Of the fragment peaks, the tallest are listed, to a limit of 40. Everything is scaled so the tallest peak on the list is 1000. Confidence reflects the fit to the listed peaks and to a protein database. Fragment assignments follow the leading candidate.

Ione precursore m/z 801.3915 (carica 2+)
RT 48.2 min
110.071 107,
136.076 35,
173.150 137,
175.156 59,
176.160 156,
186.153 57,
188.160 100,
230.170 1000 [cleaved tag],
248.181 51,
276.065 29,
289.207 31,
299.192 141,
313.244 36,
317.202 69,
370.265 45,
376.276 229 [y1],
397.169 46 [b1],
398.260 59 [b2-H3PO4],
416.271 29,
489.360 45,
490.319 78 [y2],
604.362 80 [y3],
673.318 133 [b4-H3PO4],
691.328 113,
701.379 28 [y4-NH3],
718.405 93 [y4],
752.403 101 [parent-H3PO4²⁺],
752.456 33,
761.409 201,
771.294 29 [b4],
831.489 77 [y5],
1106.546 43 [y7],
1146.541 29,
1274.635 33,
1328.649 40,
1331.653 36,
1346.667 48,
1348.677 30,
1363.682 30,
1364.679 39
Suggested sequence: (tmt)-S(ph)VC(cam)DINNNK(tmt) 0.99
Theoretical neutral mass: 1600.7686 Da
Intensity explained: 53%
Bond coverage: 7 of 8
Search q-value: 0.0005
Protein match: NOT family protein, putative (PF3D7_1417200, Q8ILS4)
Taxon: Plasmodium falciparum
Precursor neutral mass: 1600.768 Da
Order taken from the database: C3-D4

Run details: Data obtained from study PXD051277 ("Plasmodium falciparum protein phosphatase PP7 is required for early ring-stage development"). The sample material stems from Plasmodium falciparum 3D7. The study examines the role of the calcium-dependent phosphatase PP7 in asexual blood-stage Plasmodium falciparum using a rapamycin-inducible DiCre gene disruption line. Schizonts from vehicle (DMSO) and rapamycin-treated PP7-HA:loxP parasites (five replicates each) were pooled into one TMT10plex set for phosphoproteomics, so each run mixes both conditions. Sample conditions: strain: 3D7 DiCre PP7-HA:loxP; material: schizonts (saponin-lysed parasite pellet); medium: RPMI 1640 with Albumax II in human erythrocytes; extract: SMOAC phosphopeptide enrichment, basic reversed-phase fractionation; tmt channels: vehicle (DMSO) vs rapamycin-induced PP7 disruption, 5 each; fraction: fraction 4. The proteins underwent trypsin digestion. Instrument and fragmentation method: Orbitrap Eclipse, HCD.